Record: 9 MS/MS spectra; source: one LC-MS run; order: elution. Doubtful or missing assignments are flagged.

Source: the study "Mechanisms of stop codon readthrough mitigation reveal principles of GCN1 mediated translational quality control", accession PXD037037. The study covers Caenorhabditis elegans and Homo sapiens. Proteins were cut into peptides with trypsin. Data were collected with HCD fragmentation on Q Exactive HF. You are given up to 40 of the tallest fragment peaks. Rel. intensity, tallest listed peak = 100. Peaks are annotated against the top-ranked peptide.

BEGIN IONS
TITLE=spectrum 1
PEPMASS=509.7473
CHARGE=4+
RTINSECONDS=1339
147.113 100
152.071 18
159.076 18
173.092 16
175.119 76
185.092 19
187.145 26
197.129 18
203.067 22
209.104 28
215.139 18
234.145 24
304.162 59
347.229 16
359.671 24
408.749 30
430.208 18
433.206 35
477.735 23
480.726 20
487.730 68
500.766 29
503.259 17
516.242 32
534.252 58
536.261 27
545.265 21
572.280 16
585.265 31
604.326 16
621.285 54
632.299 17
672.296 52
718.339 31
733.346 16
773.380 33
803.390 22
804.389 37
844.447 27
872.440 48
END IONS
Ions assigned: 175.12 y1, 304.16 y2, 359.67 y6++, 430.21 b3, 433.21 y3, 516.24 y4-H2O, 534.25 y4, 536.26 y15+++, 545.27 b9++, 621.29 y5, 718.34 y6
Top hit: IYH[+15.9949]AHVNHTAASPSTEER, very low, 25%; alternatively IYHAH[+15.9949]VNHTAASPSTEER, very low, 5%; alternatively IYHAHVNH[+15.9949]TAASPSTEER, very low, 5%

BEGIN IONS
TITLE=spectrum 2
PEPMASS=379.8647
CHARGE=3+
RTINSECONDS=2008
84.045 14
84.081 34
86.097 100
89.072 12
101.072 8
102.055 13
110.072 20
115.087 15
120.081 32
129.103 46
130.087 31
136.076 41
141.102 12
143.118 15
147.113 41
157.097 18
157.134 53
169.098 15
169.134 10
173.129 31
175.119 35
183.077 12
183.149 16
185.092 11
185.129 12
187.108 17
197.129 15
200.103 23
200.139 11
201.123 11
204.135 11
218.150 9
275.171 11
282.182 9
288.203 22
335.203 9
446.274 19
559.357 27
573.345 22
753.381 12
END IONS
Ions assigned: 84.05 E-H2O immonium, 84.08 K-NH3 immonium, 86.10 L/I immonium, 102.06 E immonium, 129.10 y1-H2O, 130.09 y1-NH3, 136.08 Y immonium, 147.11 y1, 157.10 a2, 185.09 b2, 187.11 y2-NH3, 204.14 y2, 275.17 y3, 753.38 y6
Top hit: SPSLYEK[+58.0055]AGK, moderate, 70%

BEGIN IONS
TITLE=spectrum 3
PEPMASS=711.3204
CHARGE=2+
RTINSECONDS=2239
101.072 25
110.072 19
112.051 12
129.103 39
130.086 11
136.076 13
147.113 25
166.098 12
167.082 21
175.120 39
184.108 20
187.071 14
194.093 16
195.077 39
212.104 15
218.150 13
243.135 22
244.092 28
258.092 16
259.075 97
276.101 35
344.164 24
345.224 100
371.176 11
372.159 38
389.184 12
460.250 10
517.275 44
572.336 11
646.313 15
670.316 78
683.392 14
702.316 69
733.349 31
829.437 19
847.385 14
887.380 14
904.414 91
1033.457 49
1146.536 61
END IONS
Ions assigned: 101.07 a1, 175.12 y1, 187.07 internal EG, 212.10 b2-CH4SO, 243.14 internal LE, 258.09 b2-H2O, 259.08 b2-NH3, 276.10 b2, 345.22 y3, 371.18 b3-H2O, 372.16 b3-NH3, 389.18 b3, 460.25 y4, 517.28 y5, 646.31 y6, 702.32 precursor-H2O++, 733.35 y7, 847.39 y8, 887.38 y9-NH3, 904.41 y9, 1033.46 y10, 1146.54 y11
Top hit: QM[+15.9949]LEGNSEGN[+0.9840]GLR, very high, 99%
Bonds covered: 10 of 12
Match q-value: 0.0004
Residues the ladder does not order: Q1-M2, G11-L12

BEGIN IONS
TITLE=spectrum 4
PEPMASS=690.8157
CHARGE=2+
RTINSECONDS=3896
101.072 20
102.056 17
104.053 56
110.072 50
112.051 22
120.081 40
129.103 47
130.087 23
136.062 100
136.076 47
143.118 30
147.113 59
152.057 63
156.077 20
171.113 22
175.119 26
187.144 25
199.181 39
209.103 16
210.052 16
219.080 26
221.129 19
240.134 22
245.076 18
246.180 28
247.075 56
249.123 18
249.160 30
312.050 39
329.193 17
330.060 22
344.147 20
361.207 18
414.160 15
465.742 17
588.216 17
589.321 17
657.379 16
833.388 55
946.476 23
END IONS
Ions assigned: 102.06 E immonium, 104.05 M immonium, 129.10 y1-H2O, 130.09 y1-NH3, 147.11 y1, 219.08 a2, 246.18 y2, 247.08 b2, 344.15 internal N[+0.9840]EV, 361.21 y3, 589.32 y5, 833.39 y7, 946.48 y8
Top hit: MDSTLN[+0.9840]EVEDVK, high, 95%
Bonds covered: 7 of 11
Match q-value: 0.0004
Residues the ladder does not order: M1-D2, S3-T4, N6-E7, V8-E9

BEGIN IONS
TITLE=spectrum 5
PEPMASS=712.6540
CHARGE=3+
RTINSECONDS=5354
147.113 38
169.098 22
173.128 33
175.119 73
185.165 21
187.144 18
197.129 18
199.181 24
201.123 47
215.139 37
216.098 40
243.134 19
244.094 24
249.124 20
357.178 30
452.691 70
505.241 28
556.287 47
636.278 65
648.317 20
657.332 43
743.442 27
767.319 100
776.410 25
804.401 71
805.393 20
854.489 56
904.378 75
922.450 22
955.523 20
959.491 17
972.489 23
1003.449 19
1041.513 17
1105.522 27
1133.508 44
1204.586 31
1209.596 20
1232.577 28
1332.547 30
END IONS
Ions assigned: no assignments
Top hit: none found

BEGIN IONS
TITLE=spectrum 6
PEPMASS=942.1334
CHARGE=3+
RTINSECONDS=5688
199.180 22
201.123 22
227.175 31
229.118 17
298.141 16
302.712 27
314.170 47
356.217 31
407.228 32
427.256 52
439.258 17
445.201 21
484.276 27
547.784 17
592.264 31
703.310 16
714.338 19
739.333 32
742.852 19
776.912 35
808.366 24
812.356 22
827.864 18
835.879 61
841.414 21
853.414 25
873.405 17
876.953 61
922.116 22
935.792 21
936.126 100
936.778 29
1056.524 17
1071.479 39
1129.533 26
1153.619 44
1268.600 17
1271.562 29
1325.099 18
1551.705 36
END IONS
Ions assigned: 714.34 b5, 742.85 b12++, 776.91 y14++, 835.88 b14++, 876.95 y16++, 935.79 precursor-H2O+++, 936.13 precursor-NH3+++, 1071.48 b8, 1153.62 y10, 1268.60 b22++, 1271.56 b10
Top hit: RYQHELEDAEGRADQAESSLHLIR picked at isotope +1, high, 90%
Bonds covered: 6 of 23
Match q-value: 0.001
Residues the ladder does not order: R1-E5, L6-D8, A9-E10, G11-R12, A13-D14, Q15-L22, I23-R24

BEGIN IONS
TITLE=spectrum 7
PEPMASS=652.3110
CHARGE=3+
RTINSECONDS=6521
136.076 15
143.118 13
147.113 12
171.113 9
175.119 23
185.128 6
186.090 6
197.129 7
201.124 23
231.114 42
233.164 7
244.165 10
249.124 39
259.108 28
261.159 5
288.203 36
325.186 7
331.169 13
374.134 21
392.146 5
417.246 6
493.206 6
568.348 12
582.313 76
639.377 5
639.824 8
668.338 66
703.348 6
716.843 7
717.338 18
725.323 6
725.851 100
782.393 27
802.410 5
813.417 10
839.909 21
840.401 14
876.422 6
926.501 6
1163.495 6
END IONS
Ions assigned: 136.08 Y immonium, 175.12 y1, 249.12 a2, 259.11 b2-H2O, 288.20 y2, 374.13 b3-H2O, 392.15 b3, 417.25 y3, 582.31 y9++, 639.82 y10++, 668.34 y11++, 716.84 y12-H2O++, 717.34 y12-NH3++, 725.85 y12++, 782.39 y13++, 813.42 y6-NH3, 839.91 y14++, 926.50 y7-NH3
Top hit: EFDLN[+0.9840]GDGYIQREELR, very high, 99%
Bonds covered: 9 of 15
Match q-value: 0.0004
Residues the ladder does not order: E1-F2, G8-E13

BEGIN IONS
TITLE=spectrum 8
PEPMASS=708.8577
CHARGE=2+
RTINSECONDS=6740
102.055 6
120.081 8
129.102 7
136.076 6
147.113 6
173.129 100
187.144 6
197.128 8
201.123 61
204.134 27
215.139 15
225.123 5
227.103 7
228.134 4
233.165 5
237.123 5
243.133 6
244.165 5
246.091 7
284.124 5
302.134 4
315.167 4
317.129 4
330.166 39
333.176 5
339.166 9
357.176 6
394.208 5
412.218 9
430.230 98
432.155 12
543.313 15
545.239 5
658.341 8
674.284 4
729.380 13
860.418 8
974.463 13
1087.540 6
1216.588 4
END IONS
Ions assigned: 102.06 E immonium, 129.10 y1-H2O, 147.11 y1, 173.13 a2, 201.12 b2, 204.13 y2, 215.14 internal IE-CO, 225.12 internal IE-H2O, 227.10 internal PE, 228.13 internal IN, 243.13 internal IE, 246.09 internal NM, 284.12 internal PEG, 315.17 y3-H2O, 317.13 internal NMA, 330.17 b3, 333.18 y3, 339.17 internal EIN-H2O, 357.18 internal EIN, 412.22 y4-H2O, 430.23 y4, 432.16 internal NMAD, 543.31 y5, 658.34 y6, 729.38 y7, 860.42 y8, 974.46 y9, 1087.54 y10, 1216.59 y11
Top hit: SIEINMADIPEGK, very high, 99%
Bonds covered: 11 of 12
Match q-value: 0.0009
Residues the ladder does not order: S1-I2

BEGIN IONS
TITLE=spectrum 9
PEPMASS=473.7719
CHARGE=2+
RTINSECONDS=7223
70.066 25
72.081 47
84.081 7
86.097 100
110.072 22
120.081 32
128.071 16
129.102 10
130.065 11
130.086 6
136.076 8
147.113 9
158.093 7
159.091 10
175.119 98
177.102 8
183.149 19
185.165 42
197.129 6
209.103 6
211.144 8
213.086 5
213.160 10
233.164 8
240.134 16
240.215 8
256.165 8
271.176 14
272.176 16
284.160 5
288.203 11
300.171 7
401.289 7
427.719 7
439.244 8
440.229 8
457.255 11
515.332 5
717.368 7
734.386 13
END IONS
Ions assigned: 72.08 V immonium, 86.10 L/I immonium, 158.09 y1-NH3, 159.09 W immonium, 175.12 y1, 185.17 a2, 213.16 b2, 271.18 y2-NH3, 288.20 y2, 401.29 y3, 734.39 y5
Top hit: VIDW[+31.9898]IIR, low, 55%; alternatively VLDW[+31.9898]ILR, very low, 30%